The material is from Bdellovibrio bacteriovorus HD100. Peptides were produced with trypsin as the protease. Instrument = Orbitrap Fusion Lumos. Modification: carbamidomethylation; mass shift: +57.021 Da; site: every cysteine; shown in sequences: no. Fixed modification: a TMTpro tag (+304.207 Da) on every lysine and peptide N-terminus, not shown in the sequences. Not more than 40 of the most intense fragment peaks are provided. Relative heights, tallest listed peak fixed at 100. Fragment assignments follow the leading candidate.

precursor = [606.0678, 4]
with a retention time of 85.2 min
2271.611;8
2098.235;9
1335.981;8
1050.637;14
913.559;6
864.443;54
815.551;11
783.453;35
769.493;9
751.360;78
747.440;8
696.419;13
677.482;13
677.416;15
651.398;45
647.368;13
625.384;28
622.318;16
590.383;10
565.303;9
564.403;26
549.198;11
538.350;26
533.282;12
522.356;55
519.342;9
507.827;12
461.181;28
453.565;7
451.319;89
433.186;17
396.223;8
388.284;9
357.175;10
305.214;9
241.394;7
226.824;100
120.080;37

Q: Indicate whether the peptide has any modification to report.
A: None.

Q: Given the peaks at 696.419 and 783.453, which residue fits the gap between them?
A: The gap is 87.034, which matches serine (S), residue mass 87.032.

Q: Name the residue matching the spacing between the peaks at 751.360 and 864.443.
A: The match is leucine or isoleucine (L/I): gap 113.083, residue mass 113.084.

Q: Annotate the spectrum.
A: y1 +K (451.319), y2 +S (538.350), y3 +S (625.384), y4 +A (696.419), y5 +S (783.453), b3 +EMG (622.318), b4 +E (751.360), b5 +L (864.443), internal NEI (357.175), cleaved tag (305.214)

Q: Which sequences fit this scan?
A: EMGELLSSMNEISASSK
Reliability: 0.99
Could also be: none found

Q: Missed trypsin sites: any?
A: None.

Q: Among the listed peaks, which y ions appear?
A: y1, y2, y3, y4 and y5.

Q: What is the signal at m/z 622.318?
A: m/z 622.318 = b3; the first 3 residues (EMG), charge 1+.

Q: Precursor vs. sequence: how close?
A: The error is -0.1 ppm relative to the theoretical m/z of 606.0679.